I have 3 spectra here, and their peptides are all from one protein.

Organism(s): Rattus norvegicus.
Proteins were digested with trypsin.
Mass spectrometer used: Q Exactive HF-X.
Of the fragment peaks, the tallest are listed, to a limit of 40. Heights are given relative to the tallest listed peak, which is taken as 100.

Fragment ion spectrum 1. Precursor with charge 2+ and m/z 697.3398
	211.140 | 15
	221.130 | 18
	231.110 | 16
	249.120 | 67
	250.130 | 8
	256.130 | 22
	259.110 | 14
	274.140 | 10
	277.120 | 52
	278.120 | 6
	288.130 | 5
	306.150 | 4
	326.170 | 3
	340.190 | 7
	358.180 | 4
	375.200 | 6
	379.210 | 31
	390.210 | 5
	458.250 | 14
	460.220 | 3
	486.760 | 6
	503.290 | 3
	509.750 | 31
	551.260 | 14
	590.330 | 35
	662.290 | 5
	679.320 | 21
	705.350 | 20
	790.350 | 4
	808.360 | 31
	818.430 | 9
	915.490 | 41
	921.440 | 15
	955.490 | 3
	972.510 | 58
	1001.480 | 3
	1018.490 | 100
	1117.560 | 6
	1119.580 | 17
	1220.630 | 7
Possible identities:
#1 EFVPLEQGDGFR | 0.99
Identified fragments: a2 = 249.12, b2-18 = 259.11, b2 = 277.12, int. PLE = 340.19, b3-18 = 358.18, y3 = 379.21, y9^2 = 509.75, y5 = 551.26, y6-17 = 662.29, y6 = 679.32, y7-18 = 790.35, y7 = 808.36, y8 = 921.44, y9-17 = 1001.48, y9 = 1018.49, y10 = 1117.56

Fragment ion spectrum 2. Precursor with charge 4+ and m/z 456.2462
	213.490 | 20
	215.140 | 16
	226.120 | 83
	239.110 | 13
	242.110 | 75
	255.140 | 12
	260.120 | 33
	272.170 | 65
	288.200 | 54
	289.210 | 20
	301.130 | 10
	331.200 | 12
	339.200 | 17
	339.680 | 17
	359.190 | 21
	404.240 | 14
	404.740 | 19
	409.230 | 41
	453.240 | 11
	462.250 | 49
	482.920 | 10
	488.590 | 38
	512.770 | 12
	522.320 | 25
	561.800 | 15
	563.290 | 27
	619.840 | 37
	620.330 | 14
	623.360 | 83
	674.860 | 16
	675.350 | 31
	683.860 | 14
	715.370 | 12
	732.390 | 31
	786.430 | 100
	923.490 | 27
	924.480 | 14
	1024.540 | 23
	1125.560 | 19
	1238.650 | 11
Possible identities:
#1 TSAVPQITTHYTIHPR | 0.99
Identified fragments: int. IT = 215.14, int. PQ = 226.12, b3-18 = 242.11, b3 = 260.12, y2 = 272.17, int. HY = 301.13, int. PQI = 339.20, b4 = 359.19, y3 = 409.23, y7-18^2 = 453.24, y7^2 = 462.25, y12^3 = 488.59, y8^2 = 512.77, y4 = 522.32, y9^2 = 563.29, y10^2 = 619.84, y5 = 623.36, y11-18^2 = 674.86, y11-17^2 = 675.35, y11^2 = 683.86, y12^2 = 732.39, y6 = 786.43, y7 = 923.49, y8 = 1024.54, y9 = 1125.56, y10 = 1238.65

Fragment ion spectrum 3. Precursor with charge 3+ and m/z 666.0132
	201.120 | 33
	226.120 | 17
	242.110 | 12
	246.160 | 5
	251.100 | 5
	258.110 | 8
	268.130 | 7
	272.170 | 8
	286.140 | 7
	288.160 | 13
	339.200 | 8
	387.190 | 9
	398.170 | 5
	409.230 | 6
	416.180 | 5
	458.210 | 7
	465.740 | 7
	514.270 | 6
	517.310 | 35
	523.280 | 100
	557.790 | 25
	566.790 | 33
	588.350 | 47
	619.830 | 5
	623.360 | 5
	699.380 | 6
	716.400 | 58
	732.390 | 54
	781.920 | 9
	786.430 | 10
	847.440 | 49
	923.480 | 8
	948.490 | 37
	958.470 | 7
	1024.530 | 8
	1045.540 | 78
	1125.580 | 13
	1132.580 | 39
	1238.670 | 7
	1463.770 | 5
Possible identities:
#1 SSTSAVPQITTHYTIHPR | 0.99
Identified fragments: b3-18 = 258.11, y2 = 272.17, y3 = 409.23, b5-18 = 416.18, y10^2 = 619.83, y5 = 623.36, y12^2 = 732.39, y13^2 = 781.92, y6 = 786.43, y7 = 923.48, y8 = 1024.53, y9 = 1125.58, y10 = 1238.67, y12 = 1463.77

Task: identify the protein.
Electron transfer flavoprotein-ubiquinone oxidoreductase, mitochondrial (Etfdh, Q6UPE1).

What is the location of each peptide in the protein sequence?
SSTSAVPQITTHYTIHPR (33-50), TSAVPQITTHYTIHPR (35-50), EFVPLEQGDGFR (566-577).

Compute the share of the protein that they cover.
30 of the 616 residues, or 5%.